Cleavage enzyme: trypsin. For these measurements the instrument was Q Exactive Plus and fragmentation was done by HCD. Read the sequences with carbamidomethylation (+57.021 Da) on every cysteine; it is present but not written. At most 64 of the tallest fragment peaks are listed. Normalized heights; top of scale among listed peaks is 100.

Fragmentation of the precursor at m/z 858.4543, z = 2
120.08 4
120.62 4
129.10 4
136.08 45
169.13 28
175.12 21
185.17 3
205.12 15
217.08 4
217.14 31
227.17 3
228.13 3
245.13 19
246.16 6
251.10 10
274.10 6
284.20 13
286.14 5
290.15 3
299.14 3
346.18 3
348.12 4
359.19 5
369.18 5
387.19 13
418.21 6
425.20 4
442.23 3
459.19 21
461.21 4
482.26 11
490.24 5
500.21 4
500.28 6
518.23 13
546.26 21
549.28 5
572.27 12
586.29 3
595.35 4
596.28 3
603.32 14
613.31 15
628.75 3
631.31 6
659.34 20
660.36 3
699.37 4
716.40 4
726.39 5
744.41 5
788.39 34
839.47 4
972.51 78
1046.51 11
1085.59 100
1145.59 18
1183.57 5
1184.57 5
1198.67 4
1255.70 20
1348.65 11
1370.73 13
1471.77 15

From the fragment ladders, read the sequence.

Precursor neutral mass is 1714.894 Da (m/z 858.4543, charge state 2+).

The y ions, taken from the C-terminus, build up from water plus a proton (19.018):
y1 175.12: +156.10 = R
y2 290.15: +115.03 = D
y3 418.21: +128.06 = Q
y4 546.26: +128.05 = Q
y5 659.34: +113.08 = L/I
y6 788.39: +129.05 = E
y8 972.51: +184.12 = a gap (could be A + L/I, in either order)
y9 1085.59: +113.08 = L/I
y10 1198.67: +113.08 = L/I
y11 1255.70: +57.03 = G
y12 1370.73: +115.03 = D
y13 1471.77: +101.04 = T
Whole peptide (MH+) minus the last y ion: 244.13 = a gap (could be F + P, or L/I + M, in either order)

b ladder from the N-terminus, baseline proton = 1.007:
b2 245.13: +244.12 = a gap (could be F + P, or L/I + M, in either order)
b3 346.18: +101.05 = T
b4 461.21: +115.03 = D
b5 518.23: +57.02 = G
b6 631.31: +113.08 = L/I
b7 744.41: +113.10 = L/I

What the steps support is {244.12}TDGLL{184.12}ELQQDR; they leave the rest open. Leu and Ile weigh the same, so both are written L.

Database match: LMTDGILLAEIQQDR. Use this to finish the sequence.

LM accounts for the 244.12 gap (calc. 244.125).
LA accounts for the 184.12 gap (calc. 184.121).
Total: 1714.892 Da calculated, 1714.894 Da from the precursor.

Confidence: 99%
Annotation:
175.12,y1
290.15,y2
418.21,y3
546.26,y4
659.34,y5
788.39,y6
972.51,y8
1085.59,y9
1198.67,y10
1255.70,y11
1370.73,y12
1471.77,y13
245.13,b2
346.18,b3
461.21,b4
518.23,b5
631.31,b6
744.41,b7
500.21,b5-H2O
613.31,b6-H2O
726.39,b7-H2O
839.47,b8-H2O
217.14,a2
490.24,a5
603.32,a6
716.40,a7
217.08,internal TD
227.17,internal IL
274.10,internal TDG
284.20,internal GIL
286.14,internal DGI
348.12,internal MTD
387.19,internal TDGI
442.23,internal AEIQ